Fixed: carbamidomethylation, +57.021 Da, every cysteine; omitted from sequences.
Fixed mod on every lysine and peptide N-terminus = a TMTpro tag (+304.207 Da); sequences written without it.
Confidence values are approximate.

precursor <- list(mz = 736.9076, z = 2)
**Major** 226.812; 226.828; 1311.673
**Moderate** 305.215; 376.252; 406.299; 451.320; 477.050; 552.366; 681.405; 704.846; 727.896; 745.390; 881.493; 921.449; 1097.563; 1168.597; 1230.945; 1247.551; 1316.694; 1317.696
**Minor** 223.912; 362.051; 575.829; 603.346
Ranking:
* ASEAEETK | 0.99
Modifications: only the fixed ones
Calculated monoisotopic mass: 1471.8015 Da
Error: -0.6 ppm
Intensity explained: 30%
Bonds covered: 5 of 7
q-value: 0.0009
From protein: Glycoprotein endopeptidase (Bd3788, Q6MGY1)
Position in protein: 218-225
Protein's organism: Bdellovibrio bacteriovorus
Observed mass: 1471.801 Da
Residues whose order the peaks leave open: S2-E3, A4-E5
Assignments: {"305.22": "cleaved tag", "376.25": "b1", "451.32": "y1", "552.37": "y2", "681.41": "y3", "727.90": "precursor-H2O(2+)", "881.49": "y5", "921.45": "b6", "1097.56": "y7"}

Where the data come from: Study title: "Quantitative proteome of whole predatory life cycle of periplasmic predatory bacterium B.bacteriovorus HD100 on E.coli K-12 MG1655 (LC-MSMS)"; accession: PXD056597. Sample organism: Bdellovibrio bacteriovorus HD100. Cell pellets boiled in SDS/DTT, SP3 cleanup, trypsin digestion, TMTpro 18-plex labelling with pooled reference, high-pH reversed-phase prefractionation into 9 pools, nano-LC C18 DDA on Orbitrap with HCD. Peptides were produced with trypsin as the protease. The data come from Orbitrap Fusion Lumos.